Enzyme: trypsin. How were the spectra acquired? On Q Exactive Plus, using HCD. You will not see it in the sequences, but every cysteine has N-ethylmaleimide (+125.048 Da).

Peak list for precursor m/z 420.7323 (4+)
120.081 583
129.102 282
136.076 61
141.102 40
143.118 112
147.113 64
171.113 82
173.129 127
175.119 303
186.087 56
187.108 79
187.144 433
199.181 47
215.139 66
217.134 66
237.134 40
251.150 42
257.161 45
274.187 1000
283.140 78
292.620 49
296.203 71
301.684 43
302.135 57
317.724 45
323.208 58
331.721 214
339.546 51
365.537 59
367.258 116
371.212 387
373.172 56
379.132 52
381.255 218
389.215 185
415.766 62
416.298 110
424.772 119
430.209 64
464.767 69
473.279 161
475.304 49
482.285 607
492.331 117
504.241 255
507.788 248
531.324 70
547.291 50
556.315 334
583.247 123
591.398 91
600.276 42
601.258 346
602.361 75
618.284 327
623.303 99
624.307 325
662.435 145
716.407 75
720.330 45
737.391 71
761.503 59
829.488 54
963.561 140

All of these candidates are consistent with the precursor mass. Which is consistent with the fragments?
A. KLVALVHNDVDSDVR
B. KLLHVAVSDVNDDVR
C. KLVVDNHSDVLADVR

Candidate B. In terms of matched b and y ions, the counts are 5 for A, 15 for B and 3 for C.

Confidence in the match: very high, 99%
Peak identities: 143.118 internal VA-CO; 171.113 internal VA; 175.119 y1; 187.108 internal VS; 237.134 internal HV; 251.150 internal LH; 257.161 y2-NH3; 274.187 y2; 296.203 b5++; 302.135 internal VSD; 323.208 b6-NH3++; 331.721 b6++; 373.172 internal AVSD; 381.255 b7++; 389.215 y3; 415.766 b8-H2O++; 424.772 b8++; 473.279 b9-H2O++; 475.304 b4-NH3; 482.285 b9++; 492.331 b4; 504.241 y4; 591.398 b5; 600.276 y5-H2O; 601.258 y5-NH3; 618.284 y5; 662.435 b6; 761.503 b7; 963.561 b9